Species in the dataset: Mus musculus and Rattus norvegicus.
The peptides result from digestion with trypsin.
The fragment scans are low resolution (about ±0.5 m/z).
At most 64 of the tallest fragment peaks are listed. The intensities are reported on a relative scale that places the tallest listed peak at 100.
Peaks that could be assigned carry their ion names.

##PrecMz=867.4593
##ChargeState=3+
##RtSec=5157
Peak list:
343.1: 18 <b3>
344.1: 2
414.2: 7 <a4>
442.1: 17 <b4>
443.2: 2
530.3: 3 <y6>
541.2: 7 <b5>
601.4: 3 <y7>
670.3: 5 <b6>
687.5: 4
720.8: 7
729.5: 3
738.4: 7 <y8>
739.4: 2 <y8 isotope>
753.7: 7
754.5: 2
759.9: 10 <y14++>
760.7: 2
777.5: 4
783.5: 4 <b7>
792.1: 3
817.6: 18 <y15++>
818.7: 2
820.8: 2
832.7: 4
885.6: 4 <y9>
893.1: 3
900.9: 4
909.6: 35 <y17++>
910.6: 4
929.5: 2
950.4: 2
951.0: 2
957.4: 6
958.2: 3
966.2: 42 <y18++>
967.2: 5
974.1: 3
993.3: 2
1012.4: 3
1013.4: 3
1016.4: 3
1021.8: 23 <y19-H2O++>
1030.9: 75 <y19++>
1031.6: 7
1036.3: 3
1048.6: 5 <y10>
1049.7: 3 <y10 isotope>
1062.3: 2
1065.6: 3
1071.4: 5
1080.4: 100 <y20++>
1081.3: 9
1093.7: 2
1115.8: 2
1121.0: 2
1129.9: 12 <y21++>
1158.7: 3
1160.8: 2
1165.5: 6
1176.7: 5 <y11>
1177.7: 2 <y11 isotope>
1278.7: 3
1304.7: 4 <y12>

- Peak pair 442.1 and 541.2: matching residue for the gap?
  The match is valine (V): gap 99.1, residue mass 99.1.

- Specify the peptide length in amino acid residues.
  24 residues.

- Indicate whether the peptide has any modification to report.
  Yes. Modification(s): cyclisation to pyroglutamate on the N-terminus and carbamidomethylation on C2.

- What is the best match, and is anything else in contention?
  1) [Gln->pyro-Glu]-QC[Carbamidomethyl]AVVELALDTIKQYFHAGGVGLK (0.99)